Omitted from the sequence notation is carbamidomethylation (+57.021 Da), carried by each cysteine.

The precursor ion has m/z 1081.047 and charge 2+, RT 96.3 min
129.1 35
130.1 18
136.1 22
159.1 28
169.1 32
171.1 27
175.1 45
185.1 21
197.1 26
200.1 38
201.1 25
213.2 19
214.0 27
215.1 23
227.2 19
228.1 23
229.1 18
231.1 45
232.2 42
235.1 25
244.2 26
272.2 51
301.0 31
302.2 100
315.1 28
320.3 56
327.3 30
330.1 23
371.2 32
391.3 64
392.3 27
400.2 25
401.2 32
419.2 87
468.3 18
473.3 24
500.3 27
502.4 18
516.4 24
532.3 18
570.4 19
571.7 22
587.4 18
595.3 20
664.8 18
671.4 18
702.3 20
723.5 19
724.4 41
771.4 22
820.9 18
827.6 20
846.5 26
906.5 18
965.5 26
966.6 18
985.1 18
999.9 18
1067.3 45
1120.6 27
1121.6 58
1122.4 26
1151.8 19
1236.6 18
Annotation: 302.2 -> b3-H2O; 419.2 -> b4; 391.3 -> a4; 1121.6 -> y11; 320.3 -> b3; 175.1 -> y1; 231.1 -> b2-H2O; 724.4 -> y14(2+); 401.2 -> b4-H2O; 214.0 -> y2-H2O; 500.3 -> b5-H2O; 965.5 -> y9; 1122.4 -> y11 M+1; 330.1 -> y3-NH3; 595.3 -> y5; 966.6 -> y9 M+1; 1236.6 -> y12 or b13-NH3; 587.4 -> a6
Potential peptides:
- FTAVVPVPNDGVGAEITFN[Deamidated]GR	98%
Modifications: deamidation on N19
Molecular formula: C97H149N25O31
Calculated monoisotopic mass: 2160.0851 Da
Matched intensity: 39%
Precursor neutral mass: 2160.079 Da
Order taken from the database: F1-A3, V5-V7, P8-D10, G11-V12, G13-I16, T17-G20

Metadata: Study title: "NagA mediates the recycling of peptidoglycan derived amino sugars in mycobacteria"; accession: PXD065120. Sample species: Mycolicibacterium smegmatis. The sample: material: whole cells; medium: Middlebrook 7H9; time: mid-exponential phase (OD600 0.8); genotype: wild type. Cleaved with trypsin. Which instrument? Orbitrap Fusion. Low-resolution MS/MS; allow 0.5 m/z on fragment masses.